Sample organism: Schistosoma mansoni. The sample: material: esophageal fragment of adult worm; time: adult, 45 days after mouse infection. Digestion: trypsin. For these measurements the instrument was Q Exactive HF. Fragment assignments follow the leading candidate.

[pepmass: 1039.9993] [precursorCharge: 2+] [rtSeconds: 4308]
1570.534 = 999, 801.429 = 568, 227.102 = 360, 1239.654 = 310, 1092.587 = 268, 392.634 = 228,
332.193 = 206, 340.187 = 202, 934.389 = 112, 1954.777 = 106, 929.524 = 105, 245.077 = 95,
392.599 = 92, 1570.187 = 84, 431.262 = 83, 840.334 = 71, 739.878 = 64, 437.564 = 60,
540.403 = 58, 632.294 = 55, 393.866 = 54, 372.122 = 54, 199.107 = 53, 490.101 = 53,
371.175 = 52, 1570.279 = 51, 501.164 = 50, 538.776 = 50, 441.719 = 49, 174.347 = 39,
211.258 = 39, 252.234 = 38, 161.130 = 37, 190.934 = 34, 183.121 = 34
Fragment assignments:
332.193 y3 +NAK
431.262 y4 +V
801.429 y7 +PC[+57.0215]I
929.524 y8 +K
1092.587 y9 +Y
1239.654 y10 +F
372.122 b3 +C[+39.9949]LD
501.164 b4 +E
340.187 internal PEL
371.175 internal PC[+57.0215]I
Matches:
1) C[+39.9949]LDEPELFYKPC[+57.0215]IVNAK	more likely than not
Measured neutral mass: 2077.984 Da